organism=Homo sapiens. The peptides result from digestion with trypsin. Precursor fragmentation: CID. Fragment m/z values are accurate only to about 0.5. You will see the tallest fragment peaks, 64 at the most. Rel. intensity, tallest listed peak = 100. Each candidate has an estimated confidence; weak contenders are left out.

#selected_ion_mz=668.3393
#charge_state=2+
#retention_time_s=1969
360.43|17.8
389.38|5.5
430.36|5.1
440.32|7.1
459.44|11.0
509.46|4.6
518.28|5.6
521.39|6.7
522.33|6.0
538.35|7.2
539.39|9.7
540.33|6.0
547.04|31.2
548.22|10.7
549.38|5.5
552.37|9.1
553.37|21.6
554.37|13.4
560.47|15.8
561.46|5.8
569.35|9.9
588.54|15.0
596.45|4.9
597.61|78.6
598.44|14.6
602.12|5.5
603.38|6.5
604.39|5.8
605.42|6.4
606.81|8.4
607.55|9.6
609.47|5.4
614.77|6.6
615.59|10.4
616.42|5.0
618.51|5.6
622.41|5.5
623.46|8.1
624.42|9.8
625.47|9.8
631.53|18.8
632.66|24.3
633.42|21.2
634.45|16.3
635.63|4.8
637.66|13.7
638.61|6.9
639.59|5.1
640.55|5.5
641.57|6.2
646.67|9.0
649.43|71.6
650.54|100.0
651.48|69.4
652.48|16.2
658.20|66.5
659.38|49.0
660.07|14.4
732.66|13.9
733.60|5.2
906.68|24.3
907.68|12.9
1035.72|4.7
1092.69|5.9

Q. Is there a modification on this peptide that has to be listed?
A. Yes. Mods: propionamide on C6.

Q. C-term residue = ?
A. R, arginine.

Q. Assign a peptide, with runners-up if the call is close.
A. AATGEC[Propionamide]TATVGKR (90%)

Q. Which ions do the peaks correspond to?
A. 360.43 = y3, 430.36 = b5, 459.44 = y4, 547.04 = y10++, 560.47 = y5, 561.46 = y5 isotope, 597.61 = y11++, 604.39 = b6, 631.53 = y6, 732.66 = y7, 733.60 = y7 isotope, 906.68 = y8, 907.68 = y8 isotope, 1035.72 = y9, 1092.69 = y10